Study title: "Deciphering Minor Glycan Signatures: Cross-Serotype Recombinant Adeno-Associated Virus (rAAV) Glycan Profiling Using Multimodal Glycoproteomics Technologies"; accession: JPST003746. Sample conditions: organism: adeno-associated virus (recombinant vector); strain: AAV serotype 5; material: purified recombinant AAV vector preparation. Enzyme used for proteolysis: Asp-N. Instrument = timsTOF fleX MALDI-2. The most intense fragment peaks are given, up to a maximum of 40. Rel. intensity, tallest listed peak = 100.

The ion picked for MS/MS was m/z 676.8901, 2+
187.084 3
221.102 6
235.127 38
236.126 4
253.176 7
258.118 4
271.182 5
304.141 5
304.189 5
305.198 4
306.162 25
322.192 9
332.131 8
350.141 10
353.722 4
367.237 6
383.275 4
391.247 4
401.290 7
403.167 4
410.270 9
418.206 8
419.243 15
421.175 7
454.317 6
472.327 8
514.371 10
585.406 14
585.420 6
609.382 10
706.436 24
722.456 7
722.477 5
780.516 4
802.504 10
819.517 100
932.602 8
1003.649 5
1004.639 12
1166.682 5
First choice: EGYALPHAILRL (near certain, 99%)
Mods: none
Theoretical neutral mass: 1351.7612 Da
Error: +3.3 ppm
Explained intensity: 55%
Bonds covered: 8 of 11
Neutral mass: 1351.766 Da
Residues the ladder does not order: E1-G2, L10-L12
Interpreted peaks: 271.18 is y2-NH3, 322.19 is int HAI, 332.13 is b3-H2O, 350.14 is b3, 401.29 is y3, 403.17 is b4-H2O, 410.27 is y7(2+), 419.24 is int ALPH, 421.18 is b4, 454.32 is int AILR, 514.37 is y4, 585.41 is y5, 722.48 is y6, 802.50 is y7-NH3, 819.52 is y7, 932.60 is y8, 1003.65 is y9, 1166.68 is y10